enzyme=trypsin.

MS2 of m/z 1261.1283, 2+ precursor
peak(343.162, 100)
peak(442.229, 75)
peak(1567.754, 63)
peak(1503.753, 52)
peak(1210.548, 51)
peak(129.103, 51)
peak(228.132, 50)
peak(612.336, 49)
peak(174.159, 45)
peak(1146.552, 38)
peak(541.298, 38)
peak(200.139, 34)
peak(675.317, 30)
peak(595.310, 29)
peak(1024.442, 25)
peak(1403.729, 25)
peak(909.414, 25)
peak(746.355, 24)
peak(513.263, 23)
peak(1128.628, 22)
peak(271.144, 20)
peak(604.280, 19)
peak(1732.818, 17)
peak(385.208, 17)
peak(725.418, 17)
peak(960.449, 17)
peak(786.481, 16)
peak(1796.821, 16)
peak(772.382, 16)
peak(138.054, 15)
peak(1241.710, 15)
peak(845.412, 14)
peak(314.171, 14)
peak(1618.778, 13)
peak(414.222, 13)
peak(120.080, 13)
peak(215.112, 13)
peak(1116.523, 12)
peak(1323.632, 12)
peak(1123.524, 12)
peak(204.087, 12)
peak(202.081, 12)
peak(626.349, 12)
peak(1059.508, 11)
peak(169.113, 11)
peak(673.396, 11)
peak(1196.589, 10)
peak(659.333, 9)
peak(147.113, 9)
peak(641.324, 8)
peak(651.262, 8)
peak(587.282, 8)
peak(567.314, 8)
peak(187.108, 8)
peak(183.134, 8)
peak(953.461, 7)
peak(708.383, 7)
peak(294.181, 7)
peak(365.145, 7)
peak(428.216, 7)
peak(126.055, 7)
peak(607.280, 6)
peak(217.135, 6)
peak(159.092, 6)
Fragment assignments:
* 343.162 = b3
* 442.229 = b4
* 1567.754 = y13
* 1503.753 = y13-CH4SO
* 1210.548 = y10
* 129.103 = y1-H2O
* 228.132 = b2
* 612.336 = b6
* 1146.552 = y10-CH4SO
* 541.298 = b5
* 200.139 = a2
* 675.317 = y5
* 595.310 = b6-NH3
* 1024.442 = y8
* 909.414 = y7
* 746.355 = y6
* 604.280 = y4
* 1732.818 = y15-CH4SO
* 385.208 = int DVVA
* 725.418 = b7
* 960.449 = y8-CH4SO
* 1796.821 = y15
* 314.171 = int DVV
* 1618.778 = y14-CH4SO
* 120.080 = imm. F
* 1323.632 = y11
* 1123.524 = y9
* 1059.508 = y9-CH4SO
* 147.113 = y1
* 187.108 = int SV
* 294.181 = y2
Call: NIDVVAINDPFISVDYAAYM[Oxidation]FK [good]
Modified residues: oxidation on M20; Chemical formula: C117H173N25O35S; Calculated monoisotopic mass: 2520.2247 Da; Precursor mass error: +6.9 ppm; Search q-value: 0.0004